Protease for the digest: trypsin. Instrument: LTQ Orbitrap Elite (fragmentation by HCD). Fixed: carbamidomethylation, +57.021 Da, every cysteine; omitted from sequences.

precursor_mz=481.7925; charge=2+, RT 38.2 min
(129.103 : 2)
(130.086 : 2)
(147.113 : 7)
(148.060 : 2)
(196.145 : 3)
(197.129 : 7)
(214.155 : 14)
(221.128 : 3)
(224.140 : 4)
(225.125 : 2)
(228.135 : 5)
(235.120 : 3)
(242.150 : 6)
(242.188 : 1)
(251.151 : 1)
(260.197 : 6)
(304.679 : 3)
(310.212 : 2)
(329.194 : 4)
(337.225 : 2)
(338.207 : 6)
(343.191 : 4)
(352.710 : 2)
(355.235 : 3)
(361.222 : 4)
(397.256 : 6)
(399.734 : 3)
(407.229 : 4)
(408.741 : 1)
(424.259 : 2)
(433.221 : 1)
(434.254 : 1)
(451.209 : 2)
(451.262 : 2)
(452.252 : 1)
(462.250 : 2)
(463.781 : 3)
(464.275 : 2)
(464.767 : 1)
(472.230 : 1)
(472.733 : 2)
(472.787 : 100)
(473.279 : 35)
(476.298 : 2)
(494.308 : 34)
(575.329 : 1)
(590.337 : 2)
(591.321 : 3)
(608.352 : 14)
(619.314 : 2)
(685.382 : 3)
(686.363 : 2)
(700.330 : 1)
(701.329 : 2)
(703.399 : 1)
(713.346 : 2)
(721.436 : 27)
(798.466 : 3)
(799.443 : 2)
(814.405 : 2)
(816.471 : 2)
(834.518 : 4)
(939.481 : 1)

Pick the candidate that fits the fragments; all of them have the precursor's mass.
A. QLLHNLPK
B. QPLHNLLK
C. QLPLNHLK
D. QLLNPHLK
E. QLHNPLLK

(D)
b and y ions matched to peaks: 10 for A, 6 for B, 10 for C, 13 for D and 9 for E.

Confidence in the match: near certain, 99%
Fragment matches:
y1 +K: 147.113
y2 +L: 260.197
y3 +H: 397.256
y4 +P: 494.308
y5 +N: 608.352
y5^2+: 304.679
y6 +L: 721.436
y6^2+: 361.222
y7 +L: 834.518
b2 +QL: 242.150
b3 +L: 355.235
b7: 816.471
b7^2+: 408.741
y1-H2O: 129.103
y1-NH3: 130.086
y2-H2O: 242.188
y4-H2O: 476.298
y5-NH3: 591.321
y6-NH3^2+: 352.710
b2-H2O: 224.140
b2-NH3: 225.125
b3-H2O: 337.225
b3-NH3: 338.207
b4-H2O: 451.262
b4-NH3: 452.252
b6-H2O: 685.382
b6-NH3: 686.363
b6-H2O^2+: 343.191
b7-H2O: 798.466
b7-NH3: 799.443
b7-H2O^2+: 399.734
a2: 214.155
prec-H2O^2+: 472.787
prec-NH3^2+: 473.279
internal LN: 228.135
internal PH: 235.120
internal HL: 251.151